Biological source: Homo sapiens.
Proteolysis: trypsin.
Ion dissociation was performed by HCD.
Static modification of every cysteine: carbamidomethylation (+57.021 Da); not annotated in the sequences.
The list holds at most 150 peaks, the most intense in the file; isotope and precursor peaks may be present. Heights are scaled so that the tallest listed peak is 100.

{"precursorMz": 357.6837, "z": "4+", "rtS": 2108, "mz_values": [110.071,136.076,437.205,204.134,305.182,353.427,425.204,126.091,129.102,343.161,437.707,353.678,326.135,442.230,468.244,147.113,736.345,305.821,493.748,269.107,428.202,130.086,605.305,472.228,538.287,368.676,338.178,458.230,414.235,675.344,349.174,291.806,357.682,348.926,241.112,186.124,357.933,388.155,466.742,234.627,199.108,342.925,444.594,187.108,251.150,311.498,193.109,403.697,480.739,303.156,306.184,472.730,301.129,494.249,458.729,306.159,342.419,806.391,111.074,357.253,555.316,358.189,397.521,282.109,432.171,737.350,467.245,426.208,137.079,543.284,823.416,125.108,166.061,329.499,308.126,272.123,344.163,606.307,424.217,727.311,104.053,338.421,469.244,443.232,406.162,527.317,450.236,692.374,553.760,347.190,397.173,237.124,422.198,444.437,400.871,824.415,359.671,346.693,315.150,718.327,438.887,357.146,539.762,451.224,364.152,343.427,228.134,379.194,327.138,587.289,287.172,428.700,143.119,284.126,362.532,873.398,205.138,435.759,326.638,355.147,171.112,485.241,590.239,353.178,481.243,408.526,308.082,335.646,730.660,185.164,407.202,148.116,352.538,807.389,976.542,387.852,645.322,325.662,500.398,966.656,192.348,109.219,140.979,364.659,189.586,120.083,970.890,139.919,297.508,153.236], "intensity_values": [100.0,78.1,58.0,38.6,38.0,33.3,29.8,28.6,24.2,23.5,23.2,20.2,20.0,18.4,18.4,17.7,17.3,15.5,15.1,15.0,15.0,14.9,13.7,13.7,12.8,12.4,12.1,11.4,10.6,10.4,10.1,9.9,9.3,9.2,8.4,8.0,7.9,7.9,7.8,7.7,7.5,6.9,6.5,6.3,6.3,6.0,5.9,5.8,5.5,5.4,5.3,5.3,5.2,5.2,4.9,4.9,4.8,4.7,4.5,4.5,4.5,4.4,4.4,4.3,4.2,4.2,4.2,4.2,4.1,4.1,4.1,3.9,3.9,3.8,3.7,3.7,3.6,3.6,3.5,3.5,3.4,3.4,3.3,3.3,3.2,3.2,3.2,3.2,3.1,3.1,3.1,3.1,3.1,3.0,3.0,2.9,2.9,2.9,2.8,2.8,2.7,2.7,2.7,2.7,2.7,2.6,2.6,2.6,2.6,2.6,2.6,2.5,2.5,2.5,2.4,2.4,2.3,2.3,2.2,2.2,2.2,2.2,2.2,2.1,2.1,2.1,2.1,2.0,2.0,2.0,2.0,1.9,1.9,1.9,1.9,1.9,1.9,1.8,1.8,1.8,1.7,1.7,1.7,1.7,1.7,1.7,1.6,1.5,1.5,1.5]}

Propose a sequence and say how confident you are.
(+42.01)-KGDVLHMHYTGK - 99%

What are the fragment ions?
imm M	104.053
imm H	110.071
imm H M+1	111.074
y(1)-H2O	129.102
y(1)-NH3	130.086
imm Y	136.076
imm Y M+1	137.079
a(1)	143.119
y(1)	147.113
y(1) M+1	148.116
b(1)	171.112
y(2)-H2O	186.124
y(2)-NH3	187.108
y(2)	204.134
y(2) M+1	205.138
b(2)	228.134
y(4)^2+	234.627
HM-CO internal	241.112
LH internal	251.150
HM internal	269.107
GDV internal	272.123
y(3)-H2O	287.172
y(7)^3+	291.806
HY internal	301.129
y(5)^2+	303.156
y(3)	305.182
y(3) M+1	306.184
b(3)-NH3	326.135
b(3)-NH3 M+1	327.138
y(8)^3+	329.499
b(6)-NH3^2+	338.178
b(3)	343.161
b(3) M+1	344.163
b(6)^2+	346.693
prec-H2O^4+	353.178
prec-NH3^4+	353.427
prec-NH3^4+ M+1	353.678
prec^4+	357.682
prec^4+ M+1	357.933
y(6)-H2O^2+	359.671
y(6)^2+	368.676
b(7)-NH3^2+	403.697
a(4)	414.235
b(4)-H2O	424.217
b(4)-NH3	425.204
b(4)-NH3 M+1	426.208
y(7)-H2O^2+	428.202
y(7)-H2O^2+ M+1	428.700
MHY internal	432.171
y(7)^2+	437.205
y(7)^2+ M+1	437.707
b(4)	442.230
b(4) M+1	443.232
y(4)-H2O	450.236
y(4)-NH3	451.224
y(4)	468.244
y(4) M+1	469.244
b(8)-NH3^2+	472.228
b(8)-NH3^2+ M+1	472.730
b(8)^2+	480.739
b(8)^2+ M+1	481.243
y(8)^2+	493.748
y(8)^2+ M+1	494.249
a(5)	527.317
b(5)-NH3	538.287
y(9)^2+	543.284
b(9)-NH3^2+	553.760
b(5)	555.316
y(5)-H2O	587.289
y(5)	605.305
y(5) M+1	606.307
b(6)-NH3	675.344
b(6)	692.374
y(6)	736.345
y(6) M+1	737.350
b(7)-NH3	806.391
b(7)-NH3 M+1	807.389
b(7)	823.416
b(7) M+1	824.415
y(7)	873.398

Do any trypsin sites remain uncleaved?
missed=1; after K1.

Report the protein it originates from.
Peptidyl-prolyl cis-trans isomerase FKBP2 (FKBP2, P26885), residues 48 to 59.